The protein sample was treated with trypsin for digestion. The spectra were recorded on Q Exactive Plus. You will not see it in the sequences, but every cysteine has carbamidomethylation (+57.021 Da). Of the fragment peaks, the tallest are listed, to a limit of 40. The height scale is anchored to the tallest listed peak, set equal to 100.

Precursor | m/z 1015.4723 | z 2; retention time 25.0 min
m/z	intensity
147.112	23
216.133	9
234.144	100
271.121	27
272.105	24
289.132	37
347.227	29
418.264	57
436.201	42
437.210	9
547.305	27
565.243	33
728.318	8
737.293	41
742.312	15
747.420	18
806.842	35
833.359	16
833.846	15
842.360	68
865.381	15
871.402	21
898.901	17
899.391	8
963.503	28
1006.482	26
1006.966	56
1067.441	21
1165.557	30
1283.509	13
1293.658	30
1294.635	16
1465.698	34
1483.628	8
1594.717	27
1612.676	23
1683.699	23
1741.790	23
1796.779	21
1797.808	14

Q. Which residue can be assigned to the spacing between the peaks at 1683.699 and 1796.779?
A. The gap comes to 113.080. The residue that fits is leucine or isoleucine (L/I), residue mass 113.084.

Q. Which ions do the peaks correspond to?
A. y1 +K (147.112), y2 +S (234.144), y3 +I (347.227), y4 +A (418.264), y5 +E (547.305), y7 +SL (747.420), y9 +SE (963.503), y11 +SD (1165.557), y12 +K (1293.658), y14 +GD (1465.698), y15 +E (1594.717), y16 +F (1741.790), y16^2+ (871.402), b2 +CK (289.132), b3 +F (436.201), b4 +E (565.243), b6 +GD (737.293), b7 +K (865.381), b9 +SD (1067.441), b11 +SE (1283.509), b13 +SL (1483.628), b13^2+ (742.312), b14 +E (1612.676), b14^2+ (806.842), b15 +A (1683.699), b15^2+ (842.360), b16 +I (1796.779), b16^2+ (898.901), y2-H2O (216.133), b2-H2O (271.121), b2-NH3 (272.105), b15-H2O^2+ (833.359), b15-NH3^2+ (833.846), precursor-H2O^2+ (1006.482), precursor-NH3^2+ (1006.966)

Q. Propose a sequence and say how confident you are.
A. CKFEGDKSDSESLEAISK
Probability: 99%

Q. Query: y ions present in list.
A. y1, y2, y3, y4, y5, y7, y9, y11, y12, y14, y15 and y16.

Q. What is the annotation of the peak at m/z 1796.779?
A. For m/z 1796.779, the assignment is b16: the first 16 residues (CKFEGDKSDSESLEAI), charge 1+.

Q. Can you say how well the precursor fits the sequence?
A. Calc. m/z 1015.4728, error -0.5 ppm.